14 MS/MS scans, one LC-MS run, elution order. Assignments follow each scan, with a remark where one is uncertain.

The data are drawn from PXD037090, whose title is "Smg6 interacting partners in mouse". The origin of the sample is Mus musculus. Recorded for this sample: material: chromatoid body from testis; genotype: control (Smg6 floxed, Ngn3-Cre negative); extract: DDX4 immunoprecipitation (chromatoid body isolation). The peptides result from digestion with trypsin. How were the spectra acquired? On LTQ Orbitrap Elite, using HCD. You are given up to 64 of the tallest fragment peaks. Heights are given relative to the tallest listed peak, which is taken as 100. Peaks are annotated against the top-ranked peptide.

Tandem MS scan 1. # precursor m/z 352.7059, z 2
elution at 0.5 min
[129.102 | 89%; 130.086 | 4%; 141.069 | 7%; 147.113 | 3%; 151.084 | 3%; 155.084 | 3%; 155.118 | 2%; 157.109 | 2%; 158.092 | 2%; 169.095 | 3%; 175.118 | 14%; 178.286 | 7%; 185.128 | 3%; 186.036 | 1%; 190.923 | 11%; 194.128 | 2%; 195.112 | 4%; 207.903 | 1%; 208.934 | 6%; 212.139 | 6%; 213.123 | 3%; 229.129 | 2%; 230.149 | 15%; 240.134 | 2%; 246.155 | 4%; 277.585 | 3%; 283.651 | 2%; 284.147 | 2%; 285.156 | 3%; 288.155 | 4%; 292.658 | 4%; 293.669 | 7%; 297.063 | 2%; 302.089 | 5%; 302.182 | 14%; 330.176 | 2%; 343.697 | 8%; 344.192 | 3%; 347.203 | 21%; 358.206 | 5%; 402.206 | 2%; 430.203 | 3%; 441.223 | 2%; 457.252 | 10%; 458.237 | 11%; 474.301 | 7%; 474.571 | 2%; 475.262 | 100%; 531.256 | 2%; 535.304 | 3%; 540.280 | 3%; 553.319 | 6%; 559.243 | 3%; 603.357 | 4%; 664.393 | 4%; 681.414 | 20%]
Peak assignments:
157.11 → y1-H2O
158.09 → y1-NH3
175.12 → y1
212.14 → b2-H2O
213.12 → b2-NH3
229.13 → y5-H2O 2+
230.15 → b2
343.70 → precursor-H2O 2+
344.19 → precursor-NH3 2+
457.25 → y5-H2O
458.24 → y5-NH3
475.26 → y5
First choice: KTATAGR
Confidence: 30%
Close rivals: anything else - 70%
Neutral mass: 703.397 Da

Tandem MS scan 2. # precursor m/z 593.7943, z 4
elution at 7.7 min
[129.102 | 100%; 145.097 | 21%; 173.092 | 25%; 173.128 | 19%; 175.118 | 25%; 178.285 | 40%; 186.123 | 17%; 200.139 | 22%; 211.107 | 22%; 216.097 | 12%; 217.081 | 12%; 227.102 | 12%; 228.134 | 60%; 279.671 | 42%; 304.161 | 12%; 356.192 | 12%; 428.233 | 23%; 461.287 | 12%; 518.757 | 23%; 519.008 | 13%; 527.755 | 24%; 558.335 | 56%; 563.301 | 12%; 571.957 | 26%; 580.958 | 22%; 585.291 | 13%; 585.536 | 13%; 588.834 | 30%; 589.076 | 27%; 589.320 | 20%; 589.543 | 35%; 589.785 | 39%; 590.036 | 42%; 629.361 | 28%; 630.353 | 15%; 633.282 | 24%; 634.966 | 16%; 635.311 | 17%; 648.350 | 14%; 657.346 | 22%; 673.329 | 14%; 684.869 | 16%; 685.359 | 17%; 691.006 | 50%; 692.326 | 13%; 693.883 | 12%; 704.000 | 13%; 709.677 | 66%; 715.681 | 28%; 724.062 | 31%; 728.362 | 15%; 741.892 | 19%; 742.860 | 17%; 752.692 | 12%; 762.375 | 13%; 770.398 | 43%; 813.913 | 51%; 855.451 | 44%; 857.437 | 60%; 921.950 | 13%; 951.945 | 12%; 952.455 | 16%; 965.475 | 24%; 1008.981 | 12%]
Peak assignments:
175.12 → y1
200.14 → a2
211.11 → b2-NH3
228.13 → b2
279.67 → y5 2+
356.19 → b3
461.29 → y4
558.34 → y5
563.30 → y11 2+
571.96 → y17 3+
589.54 → precursor-NH3 4+
629.36 → y6
684.87 → y13 2+
715.68 → y21 3+
741.89 → y14 2+
770.40 → y15 2+
813.91 → y16 2+
857.44 → y17 2+
921.95 → y18 2+
965.48 → y19 2+
1008.98 → y20 2+
First choice: VQQSSESSGNSRPQAEAAPGTKR
Confidence: 99%
Monoisotopic mass: 2371.1476 Da
Neutral mass: 2371.148 Da

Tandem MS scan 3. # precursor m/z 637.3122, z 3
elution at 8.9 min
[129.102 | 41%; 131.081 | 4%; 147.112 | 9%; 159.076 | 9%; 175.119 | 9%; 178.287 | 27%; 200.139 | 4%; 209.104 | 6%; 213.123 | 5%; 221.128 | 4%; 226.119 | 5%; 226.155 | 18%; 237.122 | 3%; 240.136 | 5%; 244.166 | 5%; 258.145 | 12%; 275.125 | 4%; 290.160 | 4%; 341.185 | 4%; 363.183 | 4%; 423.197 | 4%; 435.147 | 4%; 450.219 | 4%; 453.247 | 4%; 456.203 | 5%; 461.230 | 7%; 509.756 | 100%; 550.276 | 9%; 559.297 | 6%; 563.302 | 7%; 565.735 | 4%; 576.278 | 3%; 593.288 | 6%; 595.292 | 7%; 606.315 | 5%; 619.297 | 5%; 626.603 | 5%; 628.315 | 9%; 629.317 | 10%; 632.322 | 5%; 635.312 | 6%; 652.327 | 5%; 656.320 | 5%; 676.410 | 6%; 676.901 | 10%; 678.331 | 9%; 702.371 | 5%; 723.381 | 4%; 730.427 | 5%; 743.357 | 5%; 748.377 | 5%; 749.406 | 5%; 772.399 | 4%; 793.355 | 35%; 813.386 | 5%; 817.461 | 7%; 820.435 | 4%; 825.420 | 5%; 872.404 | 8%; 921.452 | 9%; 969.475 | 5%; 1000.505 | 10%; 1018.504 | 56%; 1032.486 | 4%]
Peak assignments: none
First choice: unassigned
Neutral mass: 1908.915 Da

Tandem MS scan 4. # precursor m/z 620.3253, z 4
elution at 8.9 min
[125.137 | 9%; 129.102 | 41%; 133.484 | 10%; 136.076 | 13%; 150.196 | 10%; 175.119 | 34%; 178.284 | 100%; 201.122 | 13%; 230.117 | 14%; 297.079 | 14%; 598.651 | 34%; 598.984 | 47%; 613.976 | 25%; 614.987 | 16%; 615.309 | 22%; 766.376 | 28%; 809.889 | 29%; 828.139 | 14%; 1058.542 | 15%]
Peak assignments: none
First choice: none found
Neutral mass: 2477.272 Da

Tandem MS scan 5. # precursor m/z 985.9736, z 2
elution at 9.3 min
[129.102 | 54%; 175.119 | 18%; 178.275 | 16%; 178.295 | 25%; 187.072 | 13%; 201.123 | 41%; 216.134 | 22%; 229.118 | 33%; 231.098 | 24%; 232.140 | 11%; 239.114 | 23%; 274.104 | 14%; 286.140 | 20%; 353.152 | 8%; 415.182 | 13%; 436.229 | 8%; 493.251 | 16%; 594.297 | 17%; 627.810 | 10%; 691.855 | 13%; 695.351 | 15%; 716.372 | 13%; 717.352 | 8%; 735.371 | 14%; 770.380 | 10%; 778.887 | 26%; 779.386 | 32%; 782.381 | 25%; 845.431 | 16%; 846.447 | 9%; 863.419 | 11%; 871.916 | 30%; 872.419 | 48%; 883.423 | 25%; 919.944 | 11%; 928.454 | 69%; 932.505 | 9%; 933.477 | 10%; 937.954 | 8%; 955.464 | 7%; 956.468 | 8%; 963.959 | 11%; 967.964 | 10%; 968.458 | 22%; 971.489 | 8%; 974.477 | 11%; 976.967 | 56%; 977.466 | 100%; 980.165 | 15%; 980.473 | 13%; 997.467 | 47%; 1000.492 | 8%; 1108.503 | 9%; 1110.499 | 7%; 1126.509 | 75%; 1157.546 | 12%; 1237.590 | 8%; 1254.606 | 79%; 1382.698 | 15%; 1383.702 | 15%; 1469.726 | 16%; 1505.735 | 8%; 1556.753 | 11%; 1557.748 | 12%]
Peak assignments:
175.12 → y1
187.07 → internal GE
201.12 → a2
216.13 → internal SK
229.12 → b2
232.14 → y2
274.10 → internal GES
286.14 → b3
415.18 → b4
436.23 → y4
493.25 → y5
594.30 → y6
627.81 → y12 2+
691.86 → y13 2+
695.35 → y7
735.37 → y14 2+
770.38 → y15-NH3 2+
778.89 → y15 2+
779.39 → y15 2+ isotope
782.38 → y8
845.43 → b8
871.92 → y17 2+
872.42 → y17 2+ isotope
883.42 → y9
919.94 → y18-NH3 2+
928.45 → y18 2+
956.47 → b9-H2O
974.48 → b9
976.97 → precursor-H2O 2+
977.47 → precursor-NH3 2+
997.47 → y10
1108.50 → y11-H2O
1126.51 → y11
1237.59 → y12-NH3
1254.61 → y12
1382.70 → y13
1383.70 → y13 isotope
1469.73 → y14
1556.75 → y15
1557.75 → y15 isotope
First choice: DIGESSKKENTSTTGGFGR
Confidence: 99%
Monoisotopic mass: 1969.9341 Da
Neutral mass: 1969.933 Da

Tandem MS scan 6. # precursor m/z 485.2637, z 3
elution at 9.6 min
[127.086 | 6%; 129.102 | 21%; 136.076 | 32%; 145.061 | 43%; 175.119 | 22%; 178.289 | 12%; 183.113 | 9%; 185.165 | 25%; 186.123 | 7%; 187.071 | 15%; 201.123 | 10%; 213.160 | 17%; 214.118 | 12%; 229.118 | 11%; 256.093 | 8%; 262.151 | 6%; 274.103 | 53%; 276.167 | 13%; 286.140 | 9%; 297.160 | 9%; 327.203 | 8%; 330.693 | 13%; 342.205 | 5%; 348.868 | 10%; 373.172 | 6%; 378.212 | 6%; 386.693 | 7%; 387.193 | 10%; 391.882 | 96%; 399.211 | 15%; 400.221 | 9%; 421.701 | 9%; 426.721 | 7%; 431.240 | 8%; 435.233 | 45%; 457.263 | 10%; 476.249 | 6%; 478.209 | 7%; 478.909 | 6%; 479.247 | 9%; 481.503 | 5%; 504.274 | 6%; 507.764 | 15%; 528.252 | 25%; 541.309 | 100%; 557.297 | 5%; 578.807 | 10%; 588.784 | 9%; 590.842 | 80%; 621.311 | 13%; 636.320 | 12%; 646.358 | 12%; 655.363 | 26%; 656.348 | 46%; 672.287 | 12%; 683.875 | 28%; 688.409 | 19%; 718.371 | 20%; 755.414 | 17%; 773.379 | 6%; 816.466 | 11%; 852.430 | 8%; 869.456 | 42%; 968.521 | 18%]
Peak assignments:
145.06 → b2
175.12 → y1
185.17 → internal VL-CO
186.12 → internal VN-CO
187.07 → internal GE
201.12 → internal EV-CO
213.16 → internal VL
214.12 → internal VN
229.12 → internal EV
256.09 → b3-H2O
262.15 → y2
274.10 → b3
286.14 → internal GEV
327.20 → internal LVN
342.21 → internal EVL
373.17 → b4
378.21 → y6 2+
399.21 → y3
426.72 → y7-NH3 2+
435.23 → y7 2+
476.25 → y8-NH3 2+
528.25 → y4
541.31 → y9 2+
590.84 → y10 2+
646.36 → y11-H2O 2+
655.36 → y11 2+
656.35 → y5
683.88 → y12 2+
755.41 → y6
852.43 → y7-NH3
869.46 → y7
968.52 → y8
First choice: SGEVLVNVKEHSR
Confidence: 99%
Monoisotopic mass: 1452.7685 Da
Neutral mass: 1452.769 Da

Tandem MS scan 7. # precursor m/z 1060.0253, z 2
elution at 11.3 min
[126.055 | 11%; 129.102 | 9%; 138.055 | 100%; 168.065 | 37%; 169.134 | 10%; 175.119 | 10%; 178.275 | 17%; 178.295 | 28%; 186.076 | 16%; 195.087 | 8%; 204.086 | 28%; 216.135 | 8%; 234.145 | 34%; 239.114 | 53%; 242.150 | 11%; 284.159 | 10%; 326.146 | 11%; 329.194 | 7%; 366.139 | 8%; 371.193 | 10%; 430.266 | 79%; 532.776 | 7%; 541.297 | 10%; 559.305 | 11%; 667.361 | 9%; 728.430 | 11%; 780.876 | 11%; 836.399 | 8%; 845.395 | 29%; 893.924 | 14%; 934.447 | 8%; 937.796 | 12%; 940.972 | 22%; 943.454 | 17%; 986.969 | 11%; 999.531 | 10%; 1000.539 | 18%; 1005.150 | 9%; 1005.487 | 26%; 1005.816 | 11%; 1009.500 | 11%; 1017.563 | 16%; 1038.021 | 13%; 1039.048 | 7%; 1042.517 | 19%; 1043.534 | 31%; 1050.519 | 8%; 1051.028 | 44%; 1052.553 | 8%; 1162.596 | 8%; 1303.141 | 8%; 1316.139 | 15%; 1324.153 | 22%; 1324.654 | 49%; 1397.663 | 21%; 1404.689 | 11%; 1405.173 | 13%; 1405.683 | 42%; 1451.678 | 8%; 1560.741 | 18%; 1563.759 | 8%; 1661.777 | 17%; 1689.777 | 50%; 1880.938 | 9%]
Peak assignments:
129.10 → y1-H2O
216.14 → y2-H2O
234.15 → y2
239.11 → b2
284.16 → internal PVS
326.15 → b3
371.19 → internal LQE
430.27 → y4
541.30 → y5-H2O
559.31 → y5
780.88 → b15 2+
845.40 → b16 2+
893.92 → b17 2+
934.45 → b18-H2O 2+
940.97 → y18 2+
943.45 → b18 2+
986.97 → b19 2+
1009.50 → y19 2+
1051.03 → precursor-H2O 2+
1162.60 → y11
1560.74 → b15
1661.78 → a16
1689.78 → b16
1880.94 → y18
First choice: THSSETGTRFGGTLQEPVSK
Confidence: 90%
Monoisotopic mass: 2118.0342 Da
Neutral mass: 2118.036 Da

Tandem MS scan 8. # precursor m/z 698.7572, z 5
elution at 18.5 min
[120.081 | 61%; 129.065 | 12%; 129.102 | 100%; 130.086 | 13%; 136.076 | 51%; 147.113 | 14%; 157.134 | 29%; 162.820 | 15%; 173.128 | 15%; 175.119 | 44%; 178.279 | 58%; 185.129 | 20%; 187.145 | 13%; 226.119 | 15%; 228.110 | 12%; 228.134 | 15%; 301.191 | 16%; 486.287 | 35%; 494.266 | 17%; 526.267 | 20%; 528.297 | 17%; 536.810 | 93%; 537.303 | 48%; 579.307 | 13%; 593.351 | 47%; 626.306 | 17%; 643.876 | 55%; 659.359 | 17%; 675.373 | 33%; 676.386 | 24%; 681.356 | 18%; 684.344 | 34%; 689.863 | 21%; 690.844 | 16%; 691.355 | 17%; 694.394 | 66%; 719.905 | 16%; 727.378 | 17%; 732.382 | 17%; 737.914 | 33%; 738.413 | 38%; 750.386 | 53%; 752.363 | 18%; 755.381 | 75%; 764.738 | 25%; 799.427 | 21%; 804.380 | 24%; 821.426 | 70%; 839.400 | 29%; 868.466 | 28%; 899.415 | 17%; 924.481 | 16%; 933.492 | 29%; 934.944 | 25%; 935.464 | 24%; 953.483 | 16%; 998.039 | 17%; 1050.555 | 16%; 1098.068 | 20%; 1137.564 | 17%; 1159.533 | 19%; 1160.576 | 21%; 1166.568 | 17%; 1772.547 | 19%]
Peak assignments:
120.08 → imm(F)
175.12 → y1
486.29 → y8 2+
528.30 → y9-NH3 2+
536.81 → y9 2+
579.31 → y15 3+
593.35 → y10 2+
643.88 → y11 2+
684.34 → b6
694.39 → y12 2+
737.91 → y13 2+
738.41 → y13 2+ isotope
755.38 → b7
804.38 → b15-H2O 2+
868.47 → y15 2+
924.48 → y16-NH3 2+
934.94 → b17 2+
First choice: ASQLHFAPEDSLNSKENFSTTLTVGRPHHLR
Confidence: 90%
Monoisotopic mass: 3488.7549 Da
Neutral mass: 3488.750 Da

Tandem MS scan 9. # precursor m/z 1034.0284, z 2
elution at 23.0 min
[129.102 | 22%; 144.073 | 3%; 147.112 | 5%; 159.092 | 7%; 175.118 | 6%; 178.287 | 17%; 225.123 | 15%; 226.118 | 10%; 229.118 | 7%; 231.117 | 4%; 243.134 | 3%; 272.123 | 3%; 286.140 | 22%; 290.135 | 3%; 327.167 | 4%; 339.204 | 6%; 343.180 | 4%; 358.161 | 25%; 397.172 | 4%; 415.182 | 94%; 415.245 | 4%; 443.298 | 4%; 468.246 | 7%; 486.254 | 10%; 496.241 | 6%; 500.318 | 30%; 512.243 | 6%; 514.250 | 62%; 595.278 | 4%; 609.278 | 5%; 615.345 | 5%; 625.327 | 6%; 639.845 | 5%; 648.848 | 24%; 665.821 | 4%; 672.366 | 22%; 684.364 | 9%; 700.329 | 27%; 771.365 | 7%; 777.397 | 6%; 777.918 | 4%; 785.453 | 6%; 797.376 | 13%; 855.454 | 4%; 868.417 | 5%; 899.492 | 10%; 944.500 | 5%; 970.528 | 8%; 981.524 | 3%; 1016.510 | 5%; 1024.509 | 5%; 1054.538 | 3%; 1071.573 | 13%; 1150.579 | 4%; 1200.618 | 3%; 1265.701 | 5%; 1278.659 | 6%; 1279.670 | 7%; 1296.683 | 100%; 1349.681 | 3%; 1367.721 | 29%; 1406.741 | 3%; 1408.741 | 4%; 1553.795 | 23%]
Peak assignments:
129.10 → y1-H2O
147.11 → y1
159.09 → imm(W)
225.12 → b2-H2O
226.12 → internal PQ
229.12 → internal LD
243.13 → b2
272.12 → internal DGV
286.14 → internal LDG
327.17 → internal PQT
358.16 → b3
397.17 → b4-H2O
415.18 → b4
443.30 → y4
486.25 → a5
496.24 → b5-H2O
500.32 → y5
512.24 → internal PQTAN
514.25 → b5
615.35 → y6
625.33 → internal PQTANI
639.85 → y13-H2O 2+
648.85 → y13 2+
672.37 → y7
684.36 → y14 2+
700.33 → b6
771.37 → b7
777.40 → y15 2+
785.45 → y8
855.45 → y17 2+
868.42 → b8
899.49 → y9
970.53 → y10
1071.57 → y11
1279.67 → y13-NH3
1296.68 → y13
1367.72 → y14
1553.80 → y15
First choice: (ac)-SLDGVWAPQTANIGDGPAKK
Confidence: 99%
Monoisotopic mass: 2066.0433 Da
Neutral mass: 2066.042 Da

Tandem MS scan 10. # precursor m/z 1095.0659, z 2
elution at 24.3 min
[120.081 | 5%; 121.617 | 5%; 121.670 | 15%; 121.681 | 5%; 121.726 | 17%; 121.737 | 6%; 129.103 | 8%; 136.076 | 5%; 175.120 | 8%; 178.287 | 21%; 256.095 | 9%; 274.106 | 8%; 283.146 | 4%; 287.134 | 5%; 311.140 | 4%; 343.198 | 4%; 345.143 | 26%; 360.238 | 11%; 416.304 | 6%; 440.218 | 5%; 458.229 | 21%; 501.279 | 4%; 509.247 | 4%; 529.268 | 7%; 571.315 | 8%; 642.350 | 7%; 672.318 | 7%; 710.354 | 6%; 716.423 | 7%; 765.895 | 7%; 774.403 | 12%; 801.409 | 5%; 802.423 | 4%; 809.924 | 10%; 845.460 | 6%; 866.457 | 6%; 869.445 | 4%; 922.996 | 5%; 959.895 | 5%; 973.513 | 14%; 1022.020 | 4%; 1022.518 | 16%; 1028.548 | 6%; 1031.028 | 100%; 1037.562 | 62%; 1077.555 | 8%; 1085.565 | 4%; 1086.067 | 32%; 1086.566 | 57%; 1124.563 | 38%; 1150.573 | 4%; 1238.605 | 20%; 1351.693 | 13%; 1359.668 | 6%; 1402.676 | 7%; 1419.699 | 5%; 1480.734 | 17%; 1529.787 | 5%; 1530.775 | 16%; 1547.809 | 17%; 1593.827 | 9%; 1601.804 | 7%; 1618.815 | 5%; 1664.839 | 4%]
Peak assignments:
120.08 → imm(F)
129.10 → y1-H2O
256.10 → b3-H2O
274.11 → b3
343.20 → internal SAAL
345.14 → b4
360.24 → y3
440.22 → b5-H2O
458.23 → b5
571.32 → b6
642.35 → b7
716.42 → y6
765.90 → y13-NH3 2+
774.40 → y13 2+
801.41 → y14-NH3 2+
809.92 → y14 2+
845.46 → y7
866.46 → y15 2+
923.00 → y16 2+
1022.02 → b19 2+
1028.55 → y19-H2O 2+
1037.56 → y19 2+
1086.07 → precursor-H2O 2+
1086.57 → precursor-NH3 2+
1529.79 → y13-H2O
1530.78 → y13-NH3
1547.81 → y13
1601.80 → y14-NH3
1618.82 → y14
First choice: DSAALLAPLFSEEEAREGRK
Confidence: 99%
Monoisotopic mass: 2188.1124 Da
Neutral mass: 2188.117 Da

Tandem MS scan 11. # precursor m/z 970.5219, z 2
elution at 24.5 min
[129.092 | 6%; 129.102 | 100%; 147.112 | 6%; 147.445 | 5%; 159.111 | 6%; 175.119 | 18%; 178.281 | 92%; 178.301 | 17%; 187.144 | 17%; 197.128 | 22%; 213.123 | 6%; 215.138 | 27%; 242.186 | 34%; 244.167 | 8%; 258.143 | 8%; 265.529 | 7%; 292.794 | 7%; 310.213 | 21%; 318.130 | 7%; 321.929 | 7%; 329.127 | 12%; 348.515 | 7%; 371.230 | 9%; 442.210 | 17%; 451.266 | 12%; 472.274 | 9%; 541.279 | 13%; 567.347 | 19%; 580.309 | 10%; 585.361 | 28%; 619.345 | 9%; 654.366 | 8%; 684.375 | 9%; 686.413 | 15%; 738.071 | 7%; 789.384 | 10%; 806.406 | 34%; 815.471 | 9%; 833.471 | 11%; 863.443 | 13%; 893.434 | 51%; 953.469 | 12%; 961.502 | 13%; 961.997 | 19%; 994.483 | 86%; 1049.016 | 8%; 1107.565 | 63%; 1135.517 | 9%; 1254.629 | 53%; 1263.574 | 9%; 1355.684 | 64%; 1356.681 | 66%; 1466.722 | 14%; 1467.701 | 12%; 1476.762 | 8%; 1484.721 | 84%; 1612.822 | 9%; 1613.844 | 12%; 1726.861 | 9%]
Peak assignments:
175.12 → y1
187.14 → a2
197.13 → b2-H2O
215.14 → b2
242.19 → internal LK
258.14 → internal KE
310.21 → b3-H2O
371.23 → internal LKE
451.27 → y3
472.27 → internal TLKE
567.35 → b5-H2O
580.31 → y4
585.36 → b5
686.41 → b6
789.38 → y6-NH3
806.41 → y6
815.47 → b7-H2O
833.47 → b7
893.43 → y7
962.00 → precursor-NH3 2+
994.48 → y8
1107.57 → y9
1254.63 → y10
1355.68 → y11
1356.68 → y11 isotope
1466.72 → y12-H2O
1467.70 → y12-NH3
1484.72 → y12
1612.82 → y13
First choice: ITLKETFLTSPEELYR
Confidence: 99%
Monoisotopic mass: 1939.0302 Da
Neutral mass: 1939.029 Da

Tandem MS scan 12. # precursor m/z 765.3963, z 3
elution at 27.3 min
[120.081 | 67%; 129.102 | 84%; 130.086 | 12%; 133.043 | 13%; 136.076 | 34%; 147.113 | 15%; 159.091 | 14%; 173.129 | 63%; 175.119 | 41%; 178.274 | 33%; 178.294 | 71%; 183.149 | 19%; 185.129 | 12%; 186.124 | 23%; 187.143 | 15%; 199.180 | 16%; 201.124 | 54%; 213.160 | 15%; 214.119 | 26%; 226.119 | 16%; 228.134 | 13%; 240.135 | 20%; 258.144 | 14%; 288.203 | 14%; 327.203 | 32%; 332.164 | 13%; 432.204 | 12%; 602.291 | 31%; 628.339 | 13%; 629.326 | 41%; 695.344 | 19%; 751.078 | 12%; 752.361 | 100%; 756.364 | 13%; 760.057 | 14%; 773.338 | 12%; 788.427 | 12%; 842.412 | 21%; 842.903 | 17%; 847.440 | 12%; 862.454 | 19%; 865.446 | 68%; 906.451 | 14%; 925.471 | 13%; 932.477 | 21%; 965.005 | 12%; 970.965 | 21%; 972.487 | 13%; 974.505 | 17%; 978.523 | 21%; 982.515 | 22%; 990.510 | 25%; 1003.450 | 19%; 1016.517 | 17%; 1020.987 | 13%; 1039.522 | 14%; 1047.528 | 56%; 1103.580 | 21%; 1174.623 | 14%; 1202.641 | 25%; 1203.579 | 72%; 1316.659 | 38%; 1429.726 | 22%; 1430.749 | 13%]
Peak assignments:
129.10 → y1-H2O
130.09 → y1-NH3
133.04 → imm(C(cam))
147.11 → y1
173.13 → a2
201.12 → b2
240.14 → internal LGS-H2O
258.14 → internal LGS
332.16 → b3
602.29 → b11 2+
695.34 → y6
752.36 → y7
847.44 → y8-H2O
865.45 → y8
932.48 → y17 2+
978.52 → y9
1047.53 → y19 2+
1203.58 → b11
1316.66 → b12
1429.73 → b13
First choice: TVMVGDRLDTDILLGSTC(cam)SLK
Confidence: 90%
Monoisotopic mass: 2293.1658 Da
Neutral mass: 2293.167 Da

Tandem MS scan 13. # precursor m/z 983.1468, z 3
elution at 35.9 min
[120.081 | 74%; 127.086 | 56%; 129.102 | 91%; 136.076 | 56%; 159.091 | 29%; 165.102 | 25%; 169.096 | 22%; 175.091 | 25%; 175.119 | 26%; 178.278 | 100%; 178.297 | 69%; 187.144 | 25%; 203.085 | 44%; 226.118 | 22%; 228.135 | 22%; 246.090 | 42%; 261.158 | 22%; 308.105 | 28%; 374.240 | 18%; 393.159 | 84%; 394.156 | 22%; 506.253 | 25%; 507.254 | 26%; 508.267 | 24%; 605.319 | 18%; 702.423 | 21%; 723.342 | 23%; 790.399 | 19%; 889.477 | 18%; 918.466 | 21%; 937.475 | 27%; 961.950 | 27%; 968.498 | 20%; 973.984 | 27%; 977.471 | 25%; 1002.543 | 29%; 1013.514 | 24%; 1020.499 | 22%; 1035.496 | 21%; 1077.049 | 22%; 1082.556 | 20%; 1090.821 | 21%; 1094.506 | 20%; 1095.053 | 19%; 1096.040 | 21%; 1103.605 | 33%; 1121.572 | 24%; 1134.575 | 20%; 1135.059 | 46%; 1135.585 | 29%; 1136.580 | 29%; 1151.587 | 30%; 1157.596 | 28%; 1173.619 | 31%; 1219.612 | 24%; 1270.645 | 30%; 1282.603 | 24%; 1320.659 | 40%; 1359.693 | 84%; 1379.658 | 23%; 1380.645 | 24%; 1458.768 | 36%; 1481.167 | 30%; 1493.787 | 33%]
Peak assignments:
120.08 → imm(F)
159.09 → imm(W)
175.12 → y1
308.11 → b2
889.48 → y8
977.47 → precursor-NH3 3+
1002.54 → y9
1077.05 → y19 2+
1094.51 → b19 2+
1103.61 → y10
1134.58 → y20 2+
1219.61 → y22 2+
1320.66 → y24 2+
1493.79 → y13
First choice: FC(cam)TTGIDGAMTIWDFKTLESSIQGLR
Confidence: 90%
Monoisotopic mass: 2946.4256 Da
Neutral mass: 2946.419 Da

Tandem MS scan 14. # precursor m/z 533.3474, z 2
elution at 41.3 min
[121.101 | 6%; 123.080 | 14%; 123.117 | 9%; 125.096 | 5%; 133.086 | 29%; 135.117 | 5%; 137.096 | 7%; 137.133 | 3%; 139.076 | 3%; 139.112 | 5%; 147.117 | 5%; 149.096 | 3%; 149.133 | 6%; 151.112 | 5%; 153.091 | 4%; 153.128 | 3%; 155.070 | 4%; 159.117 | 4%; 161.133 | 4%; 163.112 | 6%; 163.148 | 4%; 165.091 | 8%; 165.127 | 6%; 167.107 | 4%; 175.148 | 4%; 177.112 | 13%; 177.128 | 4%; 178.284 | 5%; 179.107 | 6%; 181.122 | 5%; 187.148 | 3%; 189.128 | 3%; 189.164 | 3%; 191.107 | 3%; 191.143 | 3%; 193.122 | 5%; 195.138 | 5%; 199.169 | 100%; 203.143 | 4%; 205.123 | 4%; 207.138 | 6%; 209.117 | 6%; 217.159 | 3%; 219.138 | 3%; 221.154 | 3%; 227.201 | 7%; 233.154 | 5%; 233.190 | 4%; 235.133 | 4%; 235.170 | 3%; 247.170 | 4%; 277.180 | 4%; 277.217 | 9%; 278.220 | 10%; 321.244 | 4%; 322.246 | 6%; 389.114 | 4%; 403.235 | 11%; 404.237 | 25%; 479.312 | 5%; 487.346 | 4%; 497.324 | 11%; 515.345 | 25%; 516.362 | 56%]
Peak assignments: none
First choice: no confident match
Neutral mass: 1064.680 Da